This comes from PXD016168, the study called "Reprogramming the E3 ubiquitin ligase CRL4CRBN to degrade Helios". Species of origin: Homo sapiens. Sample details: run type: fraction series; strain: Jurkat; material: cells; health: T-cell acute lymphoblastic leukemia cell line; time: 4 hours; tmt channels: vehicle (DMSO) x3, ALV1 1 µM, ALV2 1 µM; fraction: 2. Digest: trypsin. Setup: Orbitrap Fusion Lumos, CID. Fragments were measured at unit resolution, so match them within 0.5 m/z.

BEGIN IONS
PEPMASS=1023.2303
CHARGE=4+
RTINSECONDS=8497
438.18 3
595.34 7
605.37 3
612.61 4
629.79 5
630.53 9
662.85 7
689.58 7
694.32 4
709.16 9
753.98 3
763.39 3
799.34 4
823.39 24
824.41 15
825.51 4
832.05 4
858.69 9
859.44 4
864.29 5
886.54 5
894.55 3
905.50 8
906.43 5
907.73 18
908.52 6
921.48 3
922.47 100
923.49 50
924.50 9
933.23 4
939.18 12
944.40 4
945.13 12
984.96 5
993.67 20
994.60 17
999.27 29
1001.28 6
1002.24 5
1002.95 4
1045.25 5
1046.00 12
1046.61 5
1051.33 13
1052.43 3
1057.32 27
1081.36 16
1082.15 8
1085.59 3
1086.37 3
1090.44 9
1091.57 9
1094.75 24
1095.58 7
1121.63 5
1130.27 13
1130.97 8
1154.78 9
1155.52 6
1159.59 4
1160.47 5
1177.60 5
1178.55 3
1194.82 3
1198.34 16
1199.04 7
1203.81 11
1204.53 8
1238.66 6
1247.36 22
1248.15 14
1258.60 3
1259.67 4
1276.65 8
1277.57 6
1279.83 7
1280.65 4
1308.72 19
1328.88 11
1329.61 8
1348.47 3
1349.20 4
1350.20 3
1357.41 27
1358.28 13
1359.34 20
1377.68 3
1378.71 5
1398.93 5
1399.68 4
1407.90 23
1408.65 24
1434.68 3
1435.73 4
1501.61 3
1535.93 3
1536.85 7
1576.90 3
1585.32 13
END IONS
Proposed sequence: [TMT6plex]-YSDVEVPASVTGYSFASDGDSGTC[Carbamidomethyl]S[Phospho]PLRHSFQK[TMT6plex] (confidence 40%) or [TMT6plex]-YSDVEVPASVTGYSFASDGDSGTC[Carbamidomethyl]SPLRHS[Phospho]FQK[TMT6plex] (confidence 25%) or [TMT6plex]-YSDVEVPASVTGYSFASDGDS[Phospho]GTC[Carbamidomethyl]SPLRHSFQK[TMT6plex] (confidence 20%) or [TMT6plex]-YSDVEVPASVTGYSFASDGDSGT[Phospho]C[Carbamidomethyl]SPLRHSFQK[TMT6plex] (confidence 5%)
Source protein: Alpha-adducin (ADD1, P35611); Position in protein: 407-439; Taxon: Homo sapiens; Measured neutral mass: 4088.892 Da
Assigned peaks (top candidate): 1408.65: y9; 993.67: y15++; 1094.75: y17++ +SD; 1203.81: y19++ +FA; 1247.36: y20++ +S; 1328.88: y21++ +Y; 1357.41: y22++ +G; 1407.90: y23++ +T; 595.34: b3 +[TMT6plex]-YSD; 694.32: b4 +V; 823.39: b5 +E; 922.47: b6 +V; 1090.44: b8 +PA; 1177.60: b9 +S; 1276.65: b10 +V; 1377.68: b11 +T; 1434.68: b12 +G; 1154.78: y19-H3PO4++; 1279.83: y21-H3PO4++; 1159.59: b9-H2O; 1258.60: b10-H2O; 1081.36: b19++ or y18-H3PO4++; 1130.27: y18++ or b20-H2O++; 1198.34: y20-H3PO4++ or y31-H2O+++; 824.41: b5 isotope; 923.49: b6 isotope; 1178.55: b9 isotope; 1277.57: b10 isotope